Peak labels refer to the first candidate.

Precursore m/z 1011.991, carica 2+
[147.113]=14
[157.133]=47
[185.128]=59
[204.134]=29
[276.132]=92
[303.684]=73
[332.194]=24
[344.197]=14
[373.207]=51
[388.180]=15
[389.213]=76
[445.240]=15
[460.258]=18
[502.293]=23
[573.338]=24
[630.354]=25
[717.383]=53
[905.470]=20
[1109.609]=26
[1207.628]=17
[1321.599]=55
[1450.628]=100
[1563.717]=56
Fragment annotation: 1450.628 -> b14 | 276.132 -> FQ internal | 389.213 -> y4 | 185.128 -> b2 | 1563.717 -> y16 | 1321.599 -> y14 | 717.383 -> y8 | 157.133 -> a2 | 204.134 -> y2 | 630.354 -> y7 | 573.338 -> b5 | 332.194 -> b3 | 502.293 -> y5 | 905.470 -> y10 | 460.258 -> b4 | 147.113 -> y1
Rank 1: AIFQLEN[Ammonia-loss]GFDSTSGALGQGK
Conf.: 70%

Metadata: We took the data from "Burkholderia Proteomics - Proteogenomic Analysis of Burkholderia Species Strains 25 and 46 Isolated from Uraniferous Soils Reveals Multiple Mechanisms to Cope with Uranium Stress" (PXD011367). Origin (species): Burkholderia sp. H5.7(2011). Sample conditions: strain: SRS-46; genome: SAMN08567954; material: cells; treatment: untreated (no uranium); dose: 0 µM uranium; time: 1 day; medium: 4 M medium with 0.04% yeast extract. The proteins had been digested by trypsin. Data were collected on Q Exactive.